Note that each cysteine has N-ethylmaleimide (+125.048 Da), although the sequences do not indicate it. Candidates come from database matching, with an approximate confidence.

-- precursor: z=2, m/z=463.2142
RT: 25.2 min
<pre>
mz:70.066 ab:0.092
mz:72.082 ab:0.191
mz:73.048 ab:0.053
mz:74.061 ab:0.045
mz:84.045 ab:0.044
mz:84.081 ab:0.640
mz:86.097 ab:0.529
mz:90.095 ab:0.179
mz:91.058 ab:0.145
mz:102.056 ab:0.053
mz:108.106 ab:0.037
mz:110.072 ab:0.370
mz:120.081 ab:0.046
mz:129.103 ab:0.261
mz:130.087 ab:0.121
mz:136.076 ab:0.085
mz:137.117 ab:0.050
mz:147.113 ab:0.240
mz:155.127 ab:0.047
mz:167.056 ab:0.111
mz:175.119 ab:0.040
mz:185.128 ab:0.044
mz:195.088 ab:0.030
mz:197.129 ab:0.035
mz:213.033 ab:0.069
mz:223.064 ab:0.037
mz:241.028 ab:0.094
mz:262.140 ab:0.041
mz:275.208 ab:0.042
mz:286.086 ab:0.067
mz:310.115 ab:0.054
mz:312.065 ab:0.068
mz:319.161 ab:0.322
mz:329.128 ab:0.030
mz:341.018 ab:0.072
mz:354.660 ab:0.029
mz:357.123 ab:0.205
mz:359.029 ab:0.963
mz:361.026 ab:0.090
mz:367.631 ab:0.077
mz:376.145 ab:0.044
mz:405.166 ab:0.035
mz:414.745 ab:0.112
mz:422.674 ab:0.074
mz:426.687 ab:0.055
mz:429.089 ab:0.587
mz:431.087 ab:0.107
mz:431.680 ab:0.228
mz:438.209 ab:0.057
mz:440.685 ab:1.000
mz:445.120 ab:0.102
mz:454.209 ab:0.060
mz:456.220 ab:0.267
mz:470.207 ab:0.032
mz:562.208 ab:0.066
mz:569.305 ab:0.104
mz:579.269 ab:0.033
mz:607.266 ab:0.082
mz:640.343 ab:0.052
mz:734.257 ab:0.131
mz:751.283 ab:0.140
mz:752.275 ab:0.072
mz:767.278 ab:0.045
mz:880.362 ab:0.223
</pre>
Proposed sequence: CGAIHGDK
Estimated confidence: 0.99
Alternatives: none close
PTMs: only the fixed ones; Mass error: +1.6 ppm; Explained intensity: 38%; Backbone bonds with an ion: 6 of 7; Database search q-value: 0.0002; Observed mass: 924.414 Da; Residues the ladder does not order: C1-G2
Peaks accounted for:
imm. K-NH3	84.081
imm. L/I	86.097
imm. H	110.072
y1-H2O	129.103
y1-NH3	130.087
y1	147.113
y2	262.140
b2	286.086
internal HGD	310.115
y3	319.161
a3	329.128
b3	357.123
y4-H2O	438.209
p-H2O^2+	454.209
y4	456.220
b4	470.207
y5	569.305
a5	579.269
b5	607.266
y6	640.343

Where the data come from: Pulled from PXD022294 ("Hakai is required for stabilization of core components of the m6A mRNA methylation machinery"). The sample material stems from Drosophila melanogaster. Recorded for this sample: strain: S2R+; material: cells; silac mix: Hakai knockdown (heavy) vs lacZ control knockdown (light), forward. The peptides result from digestion with trypsin. The instrument in this experiment was Q Exactive Plus; ions were fragmented by HCD.